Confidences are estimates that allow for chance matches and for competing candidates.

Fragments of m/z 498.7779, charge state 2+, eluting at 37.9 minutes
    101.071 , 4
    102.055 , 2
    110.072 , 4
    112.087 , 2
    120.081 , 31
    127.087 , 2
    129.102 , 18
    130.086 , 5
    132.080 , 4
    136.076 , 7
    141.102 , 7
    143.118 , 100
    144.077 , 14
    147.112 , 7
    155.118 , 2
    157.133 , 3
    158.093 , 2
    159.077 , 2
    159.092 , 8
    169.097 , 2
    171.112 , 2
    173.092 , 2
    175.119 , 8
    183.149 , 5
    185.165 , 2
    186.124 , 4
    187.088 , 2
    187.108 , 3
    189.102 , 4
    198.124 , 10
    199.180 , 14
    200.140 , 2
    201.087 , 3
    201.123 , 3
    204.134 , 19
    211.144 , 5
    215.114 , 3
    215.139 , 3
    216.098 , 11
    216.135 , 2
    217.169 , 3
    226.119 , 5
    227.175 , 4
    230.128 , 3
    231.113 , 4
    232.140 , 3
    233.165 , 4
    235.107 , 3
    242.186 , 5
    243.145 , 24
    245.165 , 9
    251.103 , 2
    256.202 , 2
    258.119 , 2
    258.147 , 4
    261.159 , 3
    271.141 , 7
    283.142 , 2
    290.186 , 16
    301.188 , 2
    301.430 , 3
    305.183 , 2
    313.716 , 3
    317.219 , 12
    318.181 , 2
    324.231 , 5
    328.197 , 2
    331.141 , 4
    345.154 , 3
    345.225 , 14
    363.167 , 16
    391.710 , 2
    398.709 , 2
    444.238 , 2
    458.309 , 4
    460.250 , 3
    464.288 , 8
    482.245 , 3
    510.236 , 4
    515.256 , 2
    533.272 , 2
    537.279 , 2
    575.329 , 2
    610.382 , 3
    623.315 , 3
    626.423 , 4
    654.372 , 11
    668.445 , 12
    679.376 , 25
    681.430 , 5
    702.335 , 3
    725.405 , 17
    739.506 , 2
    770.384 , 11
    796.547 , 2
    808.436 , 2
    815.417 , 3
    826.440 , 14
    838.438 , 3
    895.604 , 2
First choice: [+57.0215]-LFSQFLGK [90%]
Modified residues: carbamidomethylation on the N-terminus; Elemental formula: C48H73N11O12; Share of listed intensity explained: 46%; Precursor neutral mass: 995.541 Da
Ions assigned: 143.118 (a1), 120.081 (imm. F), 679.376 (y6), 204.134 (y2), 129.102 (y1-H2O), 290.186 (a2), 363.167 (FSQ internal), 826.440 (y7), 317.219 (y3), 464.288 (y4), 147.112 (y1), 130.086 (y1-NH3), 101.071 (imm. Q), 186.124 (y2-H2O), 510.236 (FSQF internal), 345.154 (FSQ-H2O internal), 187.108 (y2-NH3), 808.436 (y7-H2O), 533.272 (b4), 171.112 (b1), 515.256 (b4-H2O), 318.181 (b2)

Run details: Sample species: Equus caballus. Experimental condition: material: embryo (conceptus). Protease used: trypsin. Acquisition details: instrument Q Exactive HF, fragmentation HCD.